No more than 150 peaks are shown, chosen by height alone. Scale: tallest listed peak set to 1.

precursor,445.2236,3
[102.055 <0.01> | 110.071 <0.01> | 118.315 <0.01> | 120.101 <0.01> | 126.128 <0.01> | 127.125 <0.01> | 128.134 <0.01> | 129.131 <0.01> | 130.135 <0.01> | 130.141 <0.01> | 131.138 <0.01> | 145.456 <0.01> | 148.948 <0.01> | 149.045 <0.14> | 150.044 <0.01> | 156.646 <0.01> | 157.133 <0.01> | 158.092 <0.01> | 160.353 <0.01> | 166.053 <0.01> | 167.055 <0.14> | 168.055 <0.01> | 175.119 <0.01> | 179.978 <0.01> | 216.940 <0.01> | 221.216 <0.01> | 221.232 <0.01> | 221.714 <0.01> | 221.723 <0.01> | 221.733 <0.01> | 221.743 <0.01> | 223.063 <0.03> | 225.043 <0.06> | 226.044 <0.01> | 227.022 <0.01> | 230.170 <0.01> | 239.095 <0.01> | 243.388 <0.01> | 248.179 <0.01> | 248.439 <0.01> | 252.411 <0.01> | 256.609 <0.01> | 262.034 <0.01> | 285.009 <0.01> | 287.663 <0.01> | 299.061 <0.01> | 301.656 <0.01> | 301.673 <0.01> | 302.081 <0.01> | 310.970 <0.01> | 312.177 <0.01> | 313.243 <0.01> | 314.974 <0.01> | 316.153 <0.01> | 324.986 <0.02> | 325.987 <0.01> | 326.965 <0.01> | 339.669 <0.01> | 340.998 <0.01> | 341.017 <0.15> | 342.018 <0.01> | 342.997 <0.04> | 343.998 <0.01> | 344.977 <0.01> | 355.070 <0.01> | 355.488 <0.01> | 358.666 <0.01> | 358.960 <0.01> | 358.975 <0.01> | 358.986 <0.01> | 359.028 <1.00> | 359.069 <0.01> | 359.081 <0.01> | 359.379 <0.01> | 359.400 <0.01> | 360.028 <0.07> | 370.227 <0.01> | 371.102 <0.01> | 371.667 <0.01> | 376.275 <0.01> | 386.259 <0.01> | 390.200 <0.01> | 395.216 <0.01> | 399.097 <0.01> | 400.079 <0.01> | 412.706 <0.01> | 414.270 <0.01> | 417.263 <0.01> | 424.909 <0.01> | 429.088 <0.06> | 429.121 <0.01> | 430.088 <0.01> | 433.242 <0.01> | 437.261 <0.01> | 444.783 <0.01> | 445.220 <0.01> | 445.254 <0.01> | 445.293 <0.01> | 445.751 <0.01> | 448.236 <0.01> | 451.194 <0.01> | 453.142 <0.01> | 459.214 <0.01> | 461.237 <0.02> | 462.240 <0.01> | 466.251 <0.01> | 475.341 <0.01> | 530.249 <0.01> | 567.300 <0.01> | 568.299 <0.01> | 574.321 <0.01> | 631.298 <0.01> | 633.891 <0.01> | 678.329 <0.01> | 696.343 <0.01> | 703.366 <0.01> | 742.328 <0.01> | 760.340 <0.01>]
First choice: (tmt)-C(cam)ALETAM(ox)HR (tentative)
Neutral mass: 1332.649 Da
Labelled peaks: 102.055 (E immonium) | 110.071 (H immonium) | 126.128 (tag reporter) | 127.125 (tag reporter) | 128.134 (tag reporter) | 129.131 (tag reporter) | 130.135 (tag reporter) | 130.141 (tag reporter) | 131.138 (tag reporter) | 158.092 (y(1)-NH3) | 175.119 (y(1)) | 230.170 (intact tag) | 312.177 (y(2)) | 316.153 (y(5)^2+) | 371.667 (y(6)-H2O^2+) | 390.200 (b(1)) | 395.216 (y(3)-CH4SO) | 433.242 (a(2)) | 445.220 (parent^3+) | 459.214 (y(3)) | 461.237 (b(2)) | 462.240 (b(2) iso1) | 466.251 (y(4)-CH4SO) | 530.249 (y(4)) | 567.300 (y(5)-CH4SO) | 568.299 (y(5)-CH4SO iso1) | 574.321 (b(3)) | 631.298 (y(5)) | 696.343 (y(6)-CH4SO) | 703.366 (b(4)) | 742.328 (y(6)-H2O) | 760.340 (y(6))

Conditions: Organism: Oceanidesulfovibrio marinus. Conditions of this sample: run type: fraction series; strain: CS1; material: cells. Protease: trypsin. Spectra were recorded on Q Exactive Plus using HCD fragmentation.